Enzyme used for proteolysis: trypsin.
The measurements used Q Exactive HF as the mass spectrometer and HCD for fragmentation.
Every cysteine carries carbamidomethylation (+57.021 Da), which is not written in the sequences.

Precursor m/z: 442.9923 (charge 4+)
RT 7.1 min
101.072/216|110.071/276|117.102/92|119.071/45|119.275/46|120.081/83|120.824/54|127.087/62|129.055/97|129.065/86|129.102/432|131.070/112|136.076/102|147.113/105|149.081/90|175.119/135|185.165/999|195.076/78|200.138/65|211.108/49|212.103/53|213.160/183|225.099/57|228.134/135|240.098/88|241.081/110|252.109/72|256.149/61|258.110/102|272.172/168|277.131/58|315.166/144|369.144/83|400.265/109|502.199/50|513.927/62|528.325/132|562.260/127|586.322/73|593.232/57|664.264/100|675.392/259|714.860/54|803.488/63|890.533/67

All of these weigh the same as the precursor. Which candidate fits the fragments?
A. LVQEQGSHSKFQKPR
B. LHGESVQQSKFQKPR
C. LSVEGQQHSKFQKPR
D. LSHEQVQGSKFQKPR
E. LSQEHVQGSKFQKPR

LVQEQGSHSKFQKPR, choice A. Count of matched b and y ions: 9 for A, 7 for B, 7 for C, 7 for D and 7 for E.

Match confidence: firm, 99%
Assigned peaks: 101.07: imm(Q) | 110.07: imm(H) | 120.08: imm(F) | 175.12: y1 | 185.17: a2 | 200.14: internal-VQ-CO | 213.16: b2 | 225.10: internal-SH | 228.13: internal-VQ | 240.10: internal-QE-H2O | 256.15: y4-NH3 2+ | 258.11: internal-QE | 272.17: y2 | 400.27: y3 | 528.33: y4 | 586.32: y10 2+ | 675.39: y5 | 714.86: y12 2+ | 803.49: y6